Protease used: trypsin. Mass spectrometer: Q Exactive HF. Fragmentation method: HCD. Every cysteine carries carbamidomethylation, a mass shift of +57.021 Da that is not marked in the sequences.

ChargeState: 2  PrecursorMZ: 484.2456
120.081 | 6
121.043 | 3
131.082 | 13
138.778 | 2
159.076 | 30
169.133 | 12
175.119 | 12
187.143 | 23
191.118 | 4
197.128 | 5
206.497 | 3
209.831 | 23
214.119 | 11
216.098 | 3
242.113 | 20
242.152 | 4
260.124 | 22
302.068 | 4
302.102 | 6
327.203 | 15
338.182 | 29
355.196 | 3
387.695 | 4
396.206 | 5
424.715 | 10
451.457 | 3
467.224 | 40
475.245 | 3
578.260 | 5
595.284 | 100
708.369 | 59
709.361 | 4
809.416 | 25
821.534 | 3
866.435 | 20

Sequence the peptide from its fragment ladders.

Precursor m/z 484.2456 at 2+ works out to 966.477 Da neutral mass.

y series | from C-terminus | start H2O + H+ (19.018):
y1 175.119: +156.101 = R
y2 338.182: +163.063 = Y
y3 467.224: +129.042 = E
y4 595.284: +128.060 = Q
y5 708.369: +113.085 = L/I
y6 809.416: +101.047 = T
y7 866.435: +57.019 = G
From the end of the y ladder to the whole peptide (MH+): 101.05 = T

b ladder as read from the N-terminus, with a proton (1.007) as the base:
b2 159.076: +158.069 = tentatively A + S, or G + T, order unknown
b3 260.124: +101.048 = T

The matched peptide is TGTLQEYR, calculated mass 966.477 Da. Telling L from I takes more than these masses.

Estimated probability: 99%
Labelled peaks: y1 = 175.119; y2 = 338.182; y3 = 467.224; y4 = 595.284; y5 = 708.369; y6 = 809.416; y7 = 866.435; b2 = 159.076; b3 = 260.124; y4-NH3 = 578.260; y6-H2O++ = 396.206; y7-H2O++ = 424.715; b3-H2O = 242.113; b4-H2O = 355.196; a2 = 131.082; precursor-H2O++ = 475.245; int. LQ = 242.152